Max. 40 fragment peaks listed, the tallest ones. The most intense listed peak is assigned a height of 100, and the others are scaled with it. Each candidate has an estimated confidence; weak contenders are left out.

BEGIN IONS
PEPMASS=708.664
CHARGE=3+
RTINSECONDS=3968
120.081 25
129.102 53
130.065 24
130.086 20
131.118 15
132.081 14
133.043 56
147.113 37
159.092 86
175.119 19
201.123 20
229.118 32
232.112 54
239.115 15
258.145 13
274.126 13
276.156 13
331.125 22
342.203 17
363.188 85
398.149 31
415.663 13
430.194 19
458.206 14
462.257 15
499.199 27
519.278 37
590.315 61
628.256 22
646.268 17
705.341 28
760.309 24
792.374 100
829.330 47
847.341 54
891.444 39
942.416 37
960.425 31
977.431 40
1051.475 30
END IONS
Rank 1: MEHTFNSLLC[+57.0215]VSDAGVSEK, probability 99%
Formula: C89H142N24O32S2
Backbone bonds with an ion: 16 of 18
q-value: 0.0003
Observed mass: 2122.970 Da
Peak identities: y8 792.374 | y3 363.188 | y6 590.315 | imm. C(cam) 133.043 | b7 847.341 | y1-18 129.102 | b7-18 829.330 | y9 891.444 | y5 519.278 | y1 147.113 | b8-18 942.416 | b8 960.425 | b3 398.149 | y10 1051.475 | y7 705.341 | b4 499.199 | imm. F 120.081 | b6 760.309 | b5-18 628.256 | SDAG internal 331.125 | y1-17 130.086 | SL internal 201.123 | b5 646.268 | y4 462.257 | HT internal 239.115 | b7-17^2 415.663 | y2-18 258.145 | y2 276.156

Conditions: The protease used was trypsin. Instrument: Q Exactive; fragmentation: HCD.